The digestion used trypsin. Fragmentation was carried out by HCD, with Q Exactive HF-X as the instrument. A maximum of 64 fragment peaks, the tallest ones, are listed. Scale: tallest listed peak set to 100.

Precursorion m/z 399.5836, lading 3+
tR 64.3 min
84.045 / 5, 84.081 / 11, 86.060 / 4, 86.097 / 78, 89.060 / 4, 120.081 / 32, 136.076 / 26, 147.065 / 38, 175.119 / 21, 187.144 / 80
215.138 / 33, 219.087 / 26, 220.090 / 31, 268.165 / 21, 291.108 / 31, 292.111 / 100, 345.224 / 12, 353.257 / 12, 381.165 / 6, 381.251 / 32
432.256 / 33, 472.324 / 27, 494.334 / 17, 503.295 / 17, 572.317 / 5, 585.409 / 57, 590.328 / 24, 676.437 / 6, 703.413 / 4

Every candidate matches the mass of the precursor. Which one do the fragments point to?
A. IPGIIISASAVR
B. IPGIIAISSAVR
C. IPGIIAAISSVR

(A)
How many b and y ions match? 9 for A, 7 for B and 5 for C.

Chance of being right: 99%
Peak annotations:
86.10  imm(L/I)
175.12  y1
268.17  b3
345.22  y3
353.26  a4
381.25  b4
432.26  y4
494.33  b5
503.30  y5
572.32  y6-H2O
590.33  y6
676.44  b7-H2O
703.41  y7